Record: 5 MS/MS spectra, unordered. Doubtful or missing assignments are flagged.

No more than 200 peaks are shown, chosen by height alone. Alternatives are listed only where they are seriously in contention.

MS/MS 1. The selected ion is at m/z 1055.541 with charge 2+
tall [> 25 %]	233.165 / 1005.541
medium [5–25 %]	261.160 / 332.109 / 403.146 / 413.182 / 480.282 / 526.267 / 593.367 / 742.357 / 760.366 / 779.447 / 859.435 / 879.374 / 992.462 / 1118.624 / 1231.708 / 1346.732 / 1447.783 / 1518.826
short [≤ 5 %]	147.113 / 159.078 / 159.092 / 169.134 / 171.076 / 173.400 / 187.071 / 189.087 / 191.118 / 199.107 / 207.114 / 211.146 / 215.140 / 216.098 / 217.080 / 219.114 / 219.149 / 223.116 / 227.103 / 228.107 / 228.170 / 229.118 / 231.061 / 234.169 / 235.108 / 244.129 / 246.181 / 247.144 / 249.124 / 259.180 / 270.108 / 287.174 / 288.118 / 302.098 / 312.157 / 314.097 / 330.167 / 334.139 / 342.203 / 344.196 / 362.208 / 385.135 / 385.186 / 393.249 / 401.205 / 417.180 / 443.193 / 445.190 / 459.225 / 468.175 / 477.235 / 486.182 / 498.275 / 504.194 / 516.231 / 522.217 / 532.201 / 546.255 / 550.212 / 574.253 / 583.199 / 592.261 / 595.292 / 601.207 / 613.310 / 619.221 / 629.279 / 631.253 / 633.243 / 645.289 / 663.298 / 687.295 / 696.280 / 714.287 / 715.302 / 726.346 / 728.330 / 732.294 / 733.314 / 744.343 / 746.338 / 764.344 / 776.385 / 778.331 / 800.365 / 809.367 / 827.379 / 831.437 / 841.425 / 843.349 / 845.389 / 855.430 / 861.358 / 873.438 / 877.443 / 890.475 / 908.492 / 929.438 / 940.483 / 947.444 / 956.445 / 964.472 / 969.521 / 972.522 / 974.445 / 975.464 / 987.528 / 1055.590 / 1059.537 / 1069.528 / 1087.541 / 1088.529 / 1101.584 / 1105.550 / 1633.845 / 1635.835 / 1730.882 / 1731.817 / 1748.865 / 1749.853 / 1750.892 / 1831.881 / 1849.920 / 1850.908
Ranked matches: no reliable match
Observed mass: 2109.067 Da

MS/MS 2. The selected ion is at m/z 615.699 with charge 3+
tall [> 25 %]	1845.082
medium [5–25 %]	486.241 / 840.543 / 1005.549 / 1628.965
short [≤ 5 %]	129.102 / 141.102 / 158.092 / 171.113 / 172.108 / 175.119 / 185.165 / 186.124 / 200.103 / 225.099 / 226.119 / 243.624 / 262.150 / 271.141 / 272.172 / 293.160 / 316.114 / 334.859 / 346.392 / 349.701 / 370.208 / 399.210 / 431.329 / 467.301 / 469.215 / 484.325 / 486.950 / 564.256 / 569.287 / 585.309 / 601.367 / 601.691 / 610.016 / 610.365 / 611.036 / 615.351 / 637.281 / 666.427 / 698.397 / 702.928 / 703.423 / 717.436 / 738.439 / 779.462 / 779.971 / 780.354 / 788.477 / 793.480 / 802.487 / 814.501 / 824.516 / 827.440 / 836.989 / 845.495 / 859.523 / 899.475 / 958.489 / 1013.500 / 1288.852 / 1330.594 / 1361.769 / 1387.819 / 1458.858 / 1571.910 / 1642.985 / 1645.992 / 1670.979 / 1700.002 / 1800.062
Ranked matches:
  [Gln->pyro-Glu]-QRPDAKKPTSRLPLVR, 30%
Observed mass: 1844.075 Da
Peak annotations:
1845.082  precursor+
840.543  y(7)+
1005.549  b(9)+
175.119  y(1)+
1670.979  b(15)+
1642.985  a(15)+
484.325  y(4)+
1361.769  b(12)+
1571.910  b(14)+
158.092  y(1)-NH3+
467.301  y(4)-NH3+

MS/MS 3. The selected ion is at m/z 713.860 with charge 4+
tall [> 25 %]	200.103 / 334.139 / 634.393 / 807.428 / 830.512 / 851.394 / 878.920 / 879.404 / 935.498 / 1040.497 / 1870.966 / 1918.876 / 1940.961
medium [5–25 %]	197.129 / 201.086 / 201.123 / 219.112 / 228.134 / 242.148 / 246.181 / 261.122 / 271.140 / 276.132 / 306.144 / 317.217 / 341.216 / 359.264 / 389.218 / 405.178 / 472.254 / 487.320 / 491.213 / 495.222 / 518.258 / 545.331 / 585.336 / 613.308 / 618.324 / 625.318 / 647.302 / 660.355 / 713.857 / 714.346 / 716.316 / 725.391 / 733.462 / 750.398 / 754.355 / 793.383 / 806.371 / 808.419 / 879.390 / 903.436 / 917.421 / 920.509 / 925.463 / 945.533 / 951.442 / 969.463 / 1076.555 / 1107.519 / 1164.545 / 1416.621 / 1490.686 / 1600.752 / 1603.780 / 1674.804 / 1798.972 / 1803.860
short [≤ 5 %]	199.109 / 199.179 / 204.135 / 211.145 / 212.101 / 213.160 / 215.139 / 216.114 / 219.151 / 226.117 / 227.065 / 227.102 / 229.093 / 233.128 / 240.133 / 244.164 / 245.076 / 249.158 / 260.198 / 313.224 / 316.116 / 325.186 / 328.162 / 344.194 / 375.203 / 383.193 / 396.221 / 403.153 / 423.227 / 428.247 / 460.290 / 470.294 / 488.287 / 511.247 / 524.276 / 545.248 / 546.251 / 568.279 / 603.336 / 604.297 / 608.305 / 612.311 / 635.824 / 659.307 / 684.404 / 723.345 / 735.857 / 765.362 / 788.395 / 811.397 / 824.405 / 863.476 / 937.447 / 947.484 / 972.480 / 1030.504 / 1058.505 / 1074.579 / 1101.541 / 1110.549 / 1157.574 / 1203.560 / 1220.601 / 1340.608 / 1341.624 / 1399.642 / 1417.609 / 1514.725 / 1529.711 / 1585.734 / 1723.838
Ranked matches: unknown
Observed mass: 2851.411 Da

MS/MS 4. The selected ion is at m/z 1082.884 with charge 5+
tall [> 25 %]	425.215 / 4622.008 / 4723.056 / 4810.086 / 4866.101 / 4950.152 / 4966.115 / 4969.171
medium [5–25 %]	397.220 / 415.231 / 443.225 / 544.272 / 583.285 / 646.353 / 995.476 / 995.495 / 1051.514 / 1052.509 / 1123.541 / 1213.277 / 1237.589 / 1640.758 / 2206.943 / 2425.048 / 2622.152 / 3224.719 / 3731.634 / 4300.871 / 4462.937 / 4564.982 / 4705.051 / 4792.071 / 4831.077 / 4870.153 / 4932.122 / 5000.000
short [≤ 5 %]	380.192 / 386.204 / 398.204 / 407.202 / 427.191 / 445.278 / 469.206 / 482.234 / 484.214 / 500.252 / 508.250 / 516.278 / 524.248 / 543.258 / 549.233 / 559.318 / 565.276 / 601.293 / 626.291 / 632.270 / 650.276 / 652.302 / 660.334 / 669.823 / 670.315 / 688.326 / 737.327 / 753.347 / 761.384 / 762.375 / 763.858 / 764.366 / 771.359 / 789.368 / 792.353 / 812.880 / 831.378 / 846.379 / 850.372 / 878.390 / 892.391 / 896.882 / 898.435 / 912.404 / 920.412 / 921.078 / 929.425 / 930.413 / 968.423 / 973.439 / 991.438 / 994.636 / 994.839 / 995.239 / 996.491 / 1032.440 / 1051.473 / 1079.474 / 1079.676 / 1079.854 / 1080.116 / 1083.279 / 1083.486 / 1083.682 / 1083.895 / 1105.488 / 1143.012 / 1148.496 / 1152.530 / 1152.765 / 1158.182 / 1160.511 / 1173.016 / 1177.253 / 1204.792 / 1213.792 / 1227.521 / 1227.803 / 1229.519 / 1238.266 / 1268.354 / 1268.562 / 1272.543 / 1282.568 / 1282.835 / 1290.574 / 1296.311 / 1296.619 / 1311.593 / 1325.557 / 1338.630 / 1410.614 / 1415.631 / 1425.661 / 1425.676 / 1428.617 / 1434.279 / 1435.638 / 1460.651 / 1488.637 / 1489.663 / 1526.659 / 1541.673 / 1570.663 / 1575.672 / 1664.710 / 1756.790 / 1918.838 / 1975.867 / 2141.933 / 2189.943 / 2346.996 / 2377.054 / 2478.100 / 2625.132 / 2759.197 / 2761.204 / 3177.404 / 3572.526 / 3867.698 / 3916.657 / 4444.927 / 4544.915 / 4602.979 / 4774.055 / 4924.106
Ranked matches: unidentified
Observed mass: 5409.384 Da

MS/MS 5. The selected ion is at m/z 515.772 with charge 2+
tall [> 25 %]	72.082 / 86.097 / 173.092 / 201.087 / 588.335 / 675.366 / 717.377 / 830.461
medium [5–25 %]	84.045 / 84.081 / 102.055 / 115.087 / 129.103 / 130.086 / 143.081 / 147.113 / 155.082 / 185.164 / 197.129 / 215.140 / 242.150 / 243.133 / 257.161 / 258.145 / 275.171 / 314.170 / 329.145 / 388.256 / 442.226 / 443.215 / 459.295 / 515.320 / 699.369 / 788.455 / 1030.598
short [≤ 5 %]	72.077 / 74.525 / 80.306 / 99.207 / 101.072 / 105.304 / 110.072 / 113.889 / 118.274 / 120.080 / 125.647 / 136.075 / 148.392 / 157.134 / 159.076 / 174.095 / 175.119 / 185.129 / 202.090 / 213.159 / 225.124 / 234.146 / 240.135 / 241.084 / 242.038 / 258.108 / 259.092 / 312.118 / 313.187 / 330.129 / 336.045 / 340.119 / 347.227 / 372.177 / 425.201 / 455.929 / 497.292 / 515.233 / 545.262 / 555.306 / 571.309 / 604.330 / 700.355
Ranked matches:
  EALEALEQK, 60%
Observed mass: 1029.529 Da
Peak annotations:
173.092  a(2)+
201.087  b(2)+
830.461  y(7)+
86.097  immonium L/I
717.377  y(6)+
588.335  y(5)+
102.055  a(1)+
147.113  y(1)+
275.171  y(2)+
215.140  LE-CO internal
243.133  LE internal
258.145  y(2)-NH3+
129.103  y(1)-H2O+
257.161  y(2)-H2O+
84.081  immonium K-NH3
443.215  b(4)+
314.170  b(3)+
130.086  y(1)-NH3+
699.369  y(6)-H2O+
84.045  immonium E-H2O
185.129  AL internal
101.072  immonium Q
202.090  b(2)+ 13C
700.355  y(6)-NH3+
157.134  AL-CO internal
174.095  a(2)+ 13C
225.124  LE-H2O internal
425.201  b(4)-H2O+
258.108  EQ internal
571.309  y(5)-NH3+

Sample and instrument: This sample is of Verticillium dahliae JR2 origin. The study tests whether the clock proteins Frq and Frh of the plant pathogenic fungus Verticillium dahliae form a complex, and whether this depends on arginine 806 of Frh. GFP pull-downs from strains expressing Frh-GFP or Frh(R806H)-GFP were compared with a wild-type control carrying free GFP, in three biological replicates. The protein sample was treated with trypsin for digestion. Acquisition instrument: Q Exactive HF. Processing: isotope clusters collapsed and converted to charge 1; other peaks left as measured.